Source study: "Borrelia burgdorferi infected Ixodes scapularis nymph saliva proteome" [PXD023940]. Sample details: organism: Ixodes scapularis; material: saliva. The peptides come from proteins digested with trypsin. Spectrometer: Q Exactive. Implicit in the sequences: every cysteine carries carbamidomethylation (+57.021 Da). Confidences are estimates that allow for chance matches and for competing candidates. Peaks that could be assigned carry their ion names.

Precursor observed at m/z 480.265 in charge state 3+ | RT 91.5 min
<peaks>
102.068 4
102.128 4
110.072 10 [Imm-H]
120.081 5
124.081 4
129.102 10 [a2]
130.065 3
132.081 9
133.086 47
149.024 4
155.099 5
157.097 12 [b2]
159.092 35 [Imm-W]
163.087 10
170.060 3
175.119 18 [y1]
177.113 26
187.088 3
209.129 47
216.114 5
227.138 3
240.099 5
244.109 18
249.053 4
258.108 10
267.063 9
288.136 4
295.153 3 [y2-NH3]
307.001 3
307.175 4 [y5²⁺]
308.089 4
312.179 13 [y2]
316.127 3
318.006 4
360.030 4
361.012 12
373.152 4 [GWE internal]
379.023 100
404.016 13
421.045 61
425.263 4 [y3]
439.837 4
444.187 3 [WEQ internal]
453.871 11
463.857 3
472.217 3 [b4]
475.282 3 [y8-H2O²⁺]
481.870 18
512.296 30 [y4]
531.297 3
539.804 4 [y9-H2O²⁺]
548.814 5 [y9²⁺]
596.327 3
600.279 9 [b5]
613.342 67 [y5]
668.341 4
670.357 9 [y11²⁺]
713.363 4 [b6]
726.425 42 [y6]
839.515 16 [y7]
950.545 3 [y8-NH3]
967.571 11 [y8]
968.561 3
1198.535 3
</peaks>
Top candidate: VGWEQLLTSIHR (prob. 99%)
Calculated monoisotopic mass: 1437.7728 Da; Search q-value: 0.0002